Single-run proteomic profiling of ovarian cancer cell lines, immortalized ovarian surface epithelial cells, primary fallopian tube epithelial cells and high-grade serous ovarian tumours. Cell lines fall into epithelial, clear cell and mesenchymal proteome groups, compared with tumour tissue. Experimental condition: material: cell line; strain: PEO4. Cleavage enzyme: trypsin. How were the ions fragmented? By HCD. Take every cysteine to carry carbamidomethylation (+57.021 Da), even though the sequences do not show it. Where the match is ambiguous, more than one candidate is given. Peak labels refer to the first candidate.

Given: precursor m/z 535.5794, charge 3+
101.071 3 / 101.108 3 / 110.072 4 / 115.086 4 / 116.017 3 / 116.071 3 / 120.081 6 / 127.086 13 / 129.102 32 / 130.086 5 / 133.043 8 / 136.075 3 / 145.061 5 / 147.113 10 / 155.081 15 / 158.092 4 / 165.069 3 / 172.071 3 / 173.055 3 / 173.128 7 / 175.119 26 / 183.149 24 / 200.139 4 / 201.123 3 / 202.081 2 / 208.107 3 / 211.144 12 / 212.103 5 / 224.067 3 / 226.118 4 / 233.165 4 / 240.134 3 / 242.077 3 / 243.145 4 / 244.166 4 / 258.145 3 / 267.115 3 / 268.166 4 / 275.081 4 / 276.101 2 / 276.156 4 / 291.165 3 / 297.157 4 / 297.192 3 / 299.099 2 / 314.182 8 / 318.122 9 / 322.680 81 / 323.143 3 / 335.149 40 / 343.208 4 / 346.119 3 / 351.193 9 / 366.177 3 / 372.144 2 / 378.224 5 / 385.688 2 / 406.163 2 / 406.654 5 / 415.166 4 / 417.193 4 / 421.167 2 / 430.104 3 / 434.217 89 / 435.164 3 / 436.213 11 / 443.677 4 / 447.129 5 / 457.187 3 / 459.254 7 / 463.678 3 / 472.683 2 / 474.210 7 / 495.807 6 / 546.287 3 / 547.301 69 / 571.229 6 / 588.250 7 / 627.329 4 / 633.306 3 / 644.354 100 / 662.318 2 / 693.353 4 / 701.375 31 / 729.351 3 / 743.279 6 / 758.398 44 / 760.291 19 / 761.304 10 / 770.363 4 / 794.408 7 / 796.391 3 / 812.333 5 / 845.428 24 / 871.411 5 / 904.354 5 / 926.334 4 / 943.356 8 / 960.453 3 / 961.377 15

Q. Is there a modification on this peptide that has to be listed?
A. None.

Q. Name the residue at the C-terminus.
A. Arginine, R.

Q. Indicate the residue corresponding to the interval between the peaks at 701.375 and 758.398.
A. Delta = 57.023; match: glycine (G) (residue mass 57.021).

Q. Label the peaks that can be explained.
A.
| m/z | ion |
|---|---|
| 175.12 | y1 +R |
| 335.15 | y2 +C |
| 434.22 | y3 +V |
| 547.30 | y4 +L |
| 644.35 | y5 +P |
| 322.68 | y5²⁺ |
| 701.38 | y6 +G |
| 351.19 | y6²⁺ |
| 758.40 | y7 +G |
| 845.43 | y8 +S |
| 960.45 | y9 +D |
| 243.15 | b2 +KN |
| 314.18 | b3 +A |
| 474.21 | b4 +C |
| 588.25 | b5 +N |
| 323.14 | b6²⁺ +G |
| 904.35 | b9 +DSG |
| 961.38 | b10 +G |
| 158.09 | y1-NH3 |
| 318.12 | y2-NH3 |
| 417.19 | y3-NH3 |
| 627.33 | y5-NH3 |
| 226.12 | b2-NH3 |
| 297.16 | b3-NH3 |
| 457.19 | b4-NH3 |
| 571.23 | b5-NH3 |
| 743.28 | b7-NH3 |
| 372.14 | b7-NH3²⁺ |
| 415.17 | b8-H2O²⁺ |
| 443.68 | b9-H2O²⁺ |
| 472.68 | b10-NH3²⁺ |
| 101.11 | a1 |
| 127.09 | GP-CO internal |
| 145.06 | SG internal |
| 155.08 | GP internal |
| 172.07 | NG internal |
| 173.06 | GD internal |
| 183.15 | PL-CO internal |
| 202.08 | SGG internal |
| 211.14 | PL internal |
| 212.10 | GGP internal |
| 268.17 | GPL internal |
| 275.08 | CN internal |
| 346.12 | NAC internal |
| 447.13 | CNGD internal |
| 133.04 | immonium C(cam) |

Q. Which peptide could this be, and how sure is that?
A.
1. KNACNGDSGGPLVCR (0.99)

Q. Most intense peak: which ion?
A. m/z 644.354 is y5: the last 5 residues (PLVCR), charge 1+.

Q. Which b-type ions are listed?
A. b2, b3, b4, b5, b6, b9 and b10.

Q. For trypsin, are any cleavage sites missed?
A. The count is 1, after K1.

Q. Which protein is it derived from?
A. Kallikrein-7 (KLK7, P49862), residues 198 to 212.